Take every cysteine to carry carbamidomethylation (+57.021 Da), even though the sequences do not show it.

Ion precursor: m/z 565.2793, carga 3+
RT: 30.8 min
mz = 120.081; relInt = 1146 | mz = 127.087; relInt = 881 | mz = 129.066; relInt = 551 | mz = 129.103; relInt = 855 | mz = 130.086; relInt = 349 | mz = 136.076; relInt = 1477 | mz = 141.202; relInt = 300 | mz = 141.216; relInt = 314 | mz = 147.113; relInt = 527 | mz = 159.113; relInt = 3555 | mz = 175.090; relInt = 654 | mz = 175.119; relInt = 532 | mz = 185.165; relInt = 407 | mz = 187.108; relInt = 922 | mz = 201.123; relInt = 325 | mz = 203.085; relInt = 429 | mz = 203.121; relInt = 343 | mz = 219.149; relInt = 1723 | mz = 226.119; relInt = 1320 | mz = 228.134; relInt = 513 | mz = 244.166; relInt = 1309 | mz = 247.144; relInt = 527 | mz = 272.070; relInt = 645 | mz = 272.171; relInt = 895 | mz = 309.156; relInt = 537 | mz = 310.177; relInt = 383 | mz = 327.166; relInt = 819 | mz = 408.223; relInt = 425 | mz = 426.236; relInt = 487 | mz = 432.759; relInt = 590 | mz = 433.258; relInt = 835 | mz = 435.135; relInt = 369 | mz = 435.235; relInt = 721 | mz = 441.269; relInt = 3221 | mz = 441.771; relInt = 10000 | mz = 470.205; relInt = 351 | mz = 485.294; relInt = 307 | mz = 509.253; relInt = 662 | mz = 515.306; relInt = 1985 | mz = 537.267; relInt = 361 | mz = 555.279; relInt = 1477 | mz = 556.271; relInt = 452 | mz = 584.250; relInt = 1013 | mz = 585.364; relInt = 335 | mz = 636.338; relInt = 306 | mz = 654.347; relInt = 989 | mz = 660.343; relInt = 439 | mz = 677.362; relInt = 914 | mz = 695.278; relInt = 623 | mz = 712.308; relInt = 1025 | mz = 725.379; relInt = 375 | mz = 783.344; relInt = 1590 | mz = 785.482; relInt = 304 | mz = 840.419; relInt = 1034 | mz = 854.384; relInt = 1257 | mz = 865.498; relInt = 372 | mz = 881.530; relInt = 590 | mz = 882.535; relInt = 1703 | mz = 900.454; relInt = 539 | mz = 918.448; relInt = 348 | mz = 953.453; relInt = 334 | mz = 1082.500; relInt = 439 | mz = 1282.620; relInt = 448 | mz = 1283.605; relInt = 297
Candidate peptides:
- SVPQTVEVAAQNCYK | high
Chemical formula: C72H116N20O25S | Calculated mass: 1692.8141 Da | Error: +1.1 ppm | Share of listed intensity explained: 33% | Bond coverage: 11 of 14 | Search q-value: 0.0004 | Source protein: Triosephosphate isomerase (PSYICH_LOCUS10982, A0A9P0GCX0) | Position in protein: 59-73 | Taxon: Psylliodes chrysocephalus | Observed mass: 1692.816 Da
Identified fragments: 129.103 is y_1-H2O; 130.086 is y_1-NH3; 136.076 is imm Y; 147.113 is y_1; 159.113 is a_2; 187.108 is b_2; 309.156 is internal-PQT-H2O; 310.177 is y_2; 327.166 is internal-PQT; 426.236 is internal-VPQT; 470.205 is y_3; 555.279 is internal-PQTVE; 584.250 is y_4; 654.347 is internal-PQTVEV; 695.278 is y_5-NH3; 712.308 is y_5; 783.344 is y_6; 854.384 is y_7; 953.453 is y_8; 1082.500 is y_9; 1282.620 is y_11

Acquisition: Source organism: Psylliodes chrysocephalus. The sample: material: whole body, adult females (pool of 4). The protease used was trypsin. MS instrument: Q Exactive | fragmentation: HCD.